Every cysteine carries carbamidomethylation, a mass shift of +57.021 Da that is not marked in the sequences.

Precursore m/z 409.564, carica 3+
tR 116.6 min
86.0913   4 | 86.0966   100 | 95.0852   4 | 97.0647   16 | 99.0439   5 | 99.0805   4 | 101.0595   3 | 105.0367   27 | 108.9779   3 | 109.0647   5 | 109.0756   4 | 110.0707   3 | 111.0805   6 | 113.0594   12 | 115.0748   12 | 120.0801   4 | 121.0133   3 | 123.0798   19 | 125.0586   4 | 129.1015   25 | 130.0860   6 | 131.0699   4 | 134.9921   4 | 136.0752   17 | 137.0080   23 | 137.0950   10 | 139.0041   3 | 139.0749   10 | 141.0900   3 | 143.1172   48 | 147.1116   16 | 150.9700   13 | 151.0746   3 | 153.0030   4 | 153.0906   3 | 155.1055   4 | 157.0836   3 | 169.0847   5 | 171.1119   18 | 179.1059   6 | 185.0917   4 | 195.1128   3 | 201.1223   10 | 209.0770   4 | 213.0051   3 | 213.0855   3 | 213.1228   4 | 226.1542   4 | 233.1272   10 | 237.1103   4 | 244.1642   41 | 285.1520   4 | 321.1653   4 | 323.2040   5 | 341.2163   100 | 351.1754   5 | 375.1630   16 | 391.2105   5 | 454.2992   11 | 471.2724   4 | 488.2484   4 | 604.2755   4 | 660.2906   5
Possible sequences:
  GLDPYNILPPK: high, 99%
Calculated mass: 1225.6707 Da
Matched intensity: 59%
Bond coverage: 7 of 10
Observed mass: 1225.670 Da
Peaks accounted for:
86.0913   4 "n/a" | 86.0966   100 "imm L/I" | 95.0852   4 "n/a" | 97.0647   16 "n/a" | 99.0439   5 "n/a" | 99.0805   4 "n/a" | 101.0595   3 "n/a" | 105.0367   27 "n/a" | 108.9779   3 "n/a" | 109.0647   5 "n/a" | 109.0756   4 "n/a" | 110.0707   3 "n/a" | 111.0805   6 "n/a" | 113.0594   12 "n/a" | 115.0748   12 "n/a" | 120.0801   4 "n/a" | 121.0133   3 "n/a" | 123.0798   19 "n/a" | 125.0586   4 "n/a" | 129.1015   25 "y1-H2O" | 130.0860   6 "y1-NH3" | 131.0699   4 "n/a" | 134.9921   4 "n/a" | 136.0752   17 "imm Y" | 137.0080   23 "n/a" | 137.0950   10 "n/a" | 139.0041   3 "n/a" | 139.0749   10 "n/a" | 141.0900   3 "n/a" | 143.1172   48 "a2" | 147.1116   16 "y1" | 150.9700   13 "n/a" | 151.0746   3 "n/a" | 153.0030   4 "n/a" | 153.0906   3 "n/a" | 155.1055   4 "n/a" | 157.0836   3 "n/a" | 169.0847   5 "n/a" | 171.1119   18 "b2" | 179.1059   6 "n/a" | 185.0917   4 "int DP-CO" | 195.1128   3 "int PP" | 201.1223   10 "n/a" | 209.0770   4 "n/a" | 213.0051   3 "n/a" | 213.0855   3 "int DP" | 213.1228   4 "n/a" | 226.1542   4 "y2-H2O" | 233.1272   10 "n/a" | 237.1103   4 "n/a" | 244.1642   41 "y2" | 285.1520   4 "n/a" | 321.1653   4 "n/a" | 323.2040   5 "y3-H2O" | 341.2163   100 "y3" | 351.1754   5 "n/a" | 375.1630   16 "int PYN" | 391.2105   5 "n/a" | 454.2992   11 "y4" | 471.2724   4 "y8^2" | 488.2484   4 "int PYNI" | 604.2755   4 "n/a" | 660.2906   5 "b6"

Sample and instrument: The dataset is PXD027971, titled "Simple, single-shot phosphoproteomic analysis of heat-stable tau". Organisms in this study: Macaca mulatta and Rattus norvegicus. The peptides come from proteins digested with trypsin. Note that the instrument was Q Exactive.